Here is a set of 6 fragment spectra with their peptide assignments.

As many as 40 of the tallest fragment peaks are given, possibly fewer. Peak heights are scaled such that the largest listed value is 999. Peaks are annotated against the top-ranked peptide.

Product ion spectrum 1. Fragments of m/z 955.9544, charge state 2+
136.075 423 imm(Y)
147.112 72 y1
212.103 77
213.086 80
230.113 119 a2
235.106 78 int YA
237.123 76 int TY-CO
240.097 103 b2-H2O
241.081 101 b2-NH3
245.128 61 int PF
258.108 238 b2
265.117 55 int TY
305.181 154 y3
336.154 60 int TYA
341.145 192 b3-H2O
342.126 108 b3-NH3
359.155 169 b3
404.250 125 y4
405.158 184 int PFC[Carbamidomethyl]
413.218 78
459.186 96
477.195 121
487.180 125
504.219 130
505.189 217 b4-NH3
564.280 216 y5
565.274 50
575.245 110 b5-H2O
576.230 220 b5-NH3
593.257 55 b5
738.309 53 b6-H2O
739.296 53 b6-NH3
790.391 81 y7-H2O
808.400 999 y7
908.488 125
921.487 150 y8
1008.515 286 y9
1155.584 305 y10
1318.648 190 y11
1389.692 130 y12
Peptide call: QETYAYFSLPFC[Carbamidomethyl]VGTK
How sure: almost certain
Runners-up: nothing close
Observed mass: 1909.894 Da
Residues the ladder does not order: Q1-E2, P10-F11, G14-T15

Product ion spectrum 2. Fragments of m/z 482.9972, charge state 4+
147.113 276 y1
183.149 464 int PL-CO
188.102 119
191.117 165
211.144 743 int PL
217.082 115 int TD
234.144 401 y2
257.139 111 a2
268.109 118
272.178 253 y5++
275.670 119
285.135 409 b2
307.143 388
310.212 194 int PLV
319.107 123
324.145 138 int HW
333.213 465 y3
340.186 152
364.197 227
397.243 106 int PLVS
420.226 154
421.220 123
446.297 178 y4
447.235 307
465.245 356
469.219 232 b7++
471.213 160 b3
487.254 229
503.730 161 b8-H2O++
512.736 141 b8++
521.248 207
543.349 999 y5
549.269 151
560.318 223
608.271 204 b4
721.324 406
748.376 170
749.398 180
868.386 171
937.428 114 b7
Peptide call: FHWHITDSQSFPLVSK
How sure: almost certain
Runners-up: nothing close
Observed mass: 1927.960 Da
Residues the ladder does not order: F1-H2, I5-D7, Q9-F11

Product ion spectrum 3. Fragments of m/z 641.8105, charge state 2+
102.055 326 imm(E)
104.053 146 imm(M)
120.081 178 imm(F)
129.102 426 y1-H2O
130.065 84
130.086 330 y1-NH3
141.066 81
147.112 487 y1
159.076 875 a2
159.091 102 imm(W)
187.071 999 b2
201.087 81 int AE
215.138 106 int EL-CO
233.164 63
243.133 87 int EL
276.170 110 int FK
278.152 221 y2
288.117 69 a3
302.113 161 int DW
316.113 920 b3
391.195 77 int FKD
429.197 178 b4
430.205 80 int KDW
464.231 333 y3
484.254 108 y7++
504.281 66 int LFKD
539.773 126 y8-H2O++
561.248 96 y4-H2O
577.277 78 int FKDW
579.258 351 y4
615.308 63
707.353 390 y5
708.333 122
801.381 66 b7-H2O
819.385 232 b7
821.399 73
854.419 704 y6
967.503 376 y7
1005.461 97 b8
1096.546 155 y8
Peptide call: DAELFKDWMK
How sure: almost certain
Runners-up: nothing close
Observed mass: 1281.606 Da
Residues the ladder does not order: D1-A2

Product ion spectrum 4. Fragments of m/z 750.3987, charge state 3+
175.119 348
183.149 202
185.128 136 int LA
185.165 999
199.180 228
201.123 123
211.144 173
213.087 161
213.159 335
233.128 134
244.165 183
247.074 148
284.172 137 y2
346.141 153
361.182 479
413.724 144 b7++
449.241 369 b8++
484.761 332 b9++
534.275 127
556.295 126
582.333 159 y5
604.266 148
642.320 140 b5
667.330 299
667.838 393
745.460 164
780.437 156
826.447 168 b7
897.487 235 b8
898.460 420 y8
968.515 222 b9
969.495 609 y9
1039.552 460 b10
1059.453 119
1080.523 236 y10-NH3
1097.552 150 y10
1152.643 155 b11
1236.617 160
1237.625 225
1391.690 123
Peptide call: QRLEDLAAAALQAGC[Carbamidomethyl]VANIHK
How sure: almost certain
Runners-up: nothing close
Observed mass: 2248.174 Da
Residues the ladder does not order: Q1-D5, L6-A7, G14-V16, A17-I19, H20-K21

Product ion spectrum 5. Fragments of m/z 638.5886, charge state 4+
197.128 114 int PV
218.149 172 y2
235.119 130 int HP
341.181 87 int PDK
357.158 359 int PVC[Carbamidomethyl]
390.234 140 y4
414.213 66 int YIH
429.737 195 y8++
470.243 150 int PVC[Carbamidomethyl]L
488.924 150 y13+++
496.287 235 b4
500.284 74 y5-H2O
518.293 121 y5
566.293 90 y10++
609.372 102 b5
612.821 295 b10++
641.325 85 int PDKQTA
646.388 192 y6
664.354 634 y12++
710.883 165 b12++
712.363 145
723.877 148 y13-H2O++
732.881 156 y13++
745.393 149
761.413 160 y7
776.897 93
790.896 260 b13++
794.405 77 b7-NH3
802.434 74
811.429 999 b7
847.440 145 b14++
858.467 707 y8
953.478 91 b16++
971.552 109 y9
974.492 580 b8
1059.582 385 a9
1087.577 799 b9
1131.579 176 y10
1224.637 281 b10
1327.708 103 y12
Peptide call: RPIELSDYIHPVC[Carbamidomethyl]LPDKQTAAK
How sure: almost certain
Runners-up: nothing close
Observed mass: 2550.325 Da
Residues the ladder does not order: R1-E4, S6-D7, P11-V12, T19-A20, A21-K22

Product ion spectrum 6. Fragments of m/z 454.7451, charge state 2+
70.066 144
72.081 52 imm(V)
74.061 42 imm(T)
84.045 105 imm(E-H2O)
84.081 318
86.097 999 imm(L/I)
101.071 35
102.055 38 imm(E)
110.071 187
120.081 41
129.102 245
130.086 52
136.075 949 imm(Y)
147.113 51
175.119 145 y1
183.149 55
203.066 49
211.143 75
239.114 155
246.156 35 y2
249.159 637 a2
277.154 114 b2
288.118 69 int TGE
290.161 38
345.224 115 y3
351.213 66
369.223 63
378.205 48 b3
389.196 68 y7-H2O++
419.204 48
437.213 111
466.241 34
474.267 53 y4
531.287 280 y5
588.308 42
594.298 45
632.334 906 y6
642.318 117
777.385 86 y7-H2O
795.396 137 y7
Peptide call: LYTGEVAR
How sure: almost certain
Runners-up: nothing close
Observed mass: 907.476 Da
Residues the ladder does not order: none

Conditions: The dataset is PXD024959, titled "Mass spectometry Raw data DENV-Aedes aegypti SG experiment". The study covers Aedes aegypti and Dengue virus. DENV2 virions grown in C6/36 cells, sucrose-gradient purified, incubated 1 h at 30 °C with or without salivary gland extract, re-purified, heat inactivated, precipitated, trypsin digested; LC-MS/MS on Orbitrap; Mascot/Scaffold search. Peptides were produced with trypsin as the protease.